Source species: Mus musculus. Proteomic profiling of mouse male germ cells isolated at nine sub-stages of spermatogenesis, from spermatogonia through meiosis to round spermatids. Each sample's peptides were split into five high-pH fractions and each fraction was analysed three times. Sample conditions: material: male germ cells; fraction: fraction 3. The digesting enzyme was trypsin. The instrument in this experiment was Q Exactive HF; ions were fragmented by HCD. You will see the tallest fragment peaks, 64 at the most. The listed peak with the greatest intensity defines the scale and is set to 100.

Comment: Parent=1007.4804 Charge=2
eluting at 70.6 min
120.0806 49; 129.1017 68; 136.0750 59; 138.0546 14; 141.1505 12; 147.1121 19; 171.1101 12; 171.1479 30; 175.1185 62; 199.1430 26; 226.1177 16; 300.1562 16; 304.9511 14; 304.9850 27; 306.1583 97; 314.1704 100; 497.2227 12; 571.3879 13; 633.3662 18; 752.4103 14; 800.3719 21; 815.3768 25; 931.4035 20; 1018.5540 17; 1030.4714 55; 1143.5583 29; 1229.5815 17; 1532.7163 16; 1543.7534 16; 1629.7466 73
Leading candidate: VVDAPGGGSMLVMEHLDMR - 0.99
PTMs: none | Formula: C84H140N24O27S3 | Intensity explained: 57% | Protein: Ketosamine-3-kinase (Fn3krp, Q8K274) | Protein's organism: Mus musculus | Precursor neutral mass: 2012.946 Da
Fragment ions: a2+ 171.1479, y1+ 175.1185, b2+ 199.1430, APG internal 226.1177, y2+ 306.1583, b3+ 314.1704, y6+ 800.3719, y15++ 815.3768, y7+ 931.4035, y8+ 1030.4714, y9+ 1143.5583, y15+ 1629.7466